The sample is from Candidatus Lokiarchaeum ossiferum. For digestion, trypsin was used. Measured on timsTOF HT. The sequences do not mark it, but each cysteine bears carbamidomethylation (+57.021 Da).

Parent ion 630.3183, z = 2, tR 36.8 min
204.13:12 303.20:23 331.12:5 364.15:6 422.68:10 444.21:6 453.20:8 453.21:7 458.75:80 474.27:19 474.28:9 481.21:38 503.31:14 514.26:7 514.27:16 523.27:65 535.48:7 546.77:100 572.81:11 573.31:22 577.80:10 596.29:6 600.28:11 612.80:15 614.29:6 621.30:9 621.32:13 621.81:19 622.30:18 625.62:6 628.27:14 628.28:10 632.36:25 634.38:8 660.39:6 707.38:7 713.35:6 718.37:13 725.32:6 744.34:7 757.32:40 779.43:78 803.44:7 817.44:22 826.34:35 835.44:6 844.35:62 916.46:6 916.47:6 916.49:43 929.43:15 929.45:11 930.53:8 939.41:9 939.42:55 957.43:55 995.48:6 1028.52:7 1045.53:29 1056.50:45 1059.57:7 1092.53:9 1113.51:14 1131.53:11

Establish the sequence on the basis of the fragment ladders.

Precursor m/z = 630.3183, charge = 2+, neutral mass = 1258.622 Da.

From a start of water plus a proton (19.018), the y ions read from the C-terminal end:
y2 204.13: +185.11 = a gap consistent with G + K
y3 303.20: +99.07 = V
y5 503.31: +200.11 = a gap consistent with L/I + S, or T + V
y6 632.36: +129.05 = E
y7 779.43: +147.07 = F
y8 916.49: +137.06 = H
y9 1045.53: +129.04 = E
Between the last y ion and the whole peptide (MH+): 214.10 = a gap consistent with D + V

b series, reading in from the N-terminus, initial value a proton (1.007):
b? 481.21: +480.20 = a gap, left open
b? 628.27: +147.06 = F
b? 757.32: +129.05 = E
b? 844.35: +87.03 = S
b? 957.43: +113.08 = L/I
b? 1056.50: +99.07 = V
b? 1113.51: +57.01 = G
Gap between the last b ion and the whole peptide (MH+, less water): 128.11 = K

Result: [gap 214.10]EHFESLVGK, incomplete where a mass is shown. I and L are not distinguished.

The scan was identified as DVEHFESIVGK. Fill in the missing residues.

The gap of 214.10 is DV, calculated 214.095.
Calculated mass 1258.619 Da; observed 1258.622 Da.

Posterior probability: 0.99
Annotated peaks: y8++ (458.75), y7 (779.43), y9++ (523.27), b7 (844.35), b8-H2O (939.42), b8 (957.43), b9 (1056.50), y8 (916.49), b6 (757.32), b4 (481.21), b7-H2O (826.34), y9 (1045.53), y6 (632.36), y3 (303.20), precursor-NH3++ (621.81), y9-H2O++ (514.27), b10 (1113.51), b5 (628.27), y5 (503.31), precursor-H2O++ (621.32), y2 (204.13), a5 (600.28), y10++ (572.81), b7++ (422.68), y9-NH3 (1028.52), internal-FES (364.15)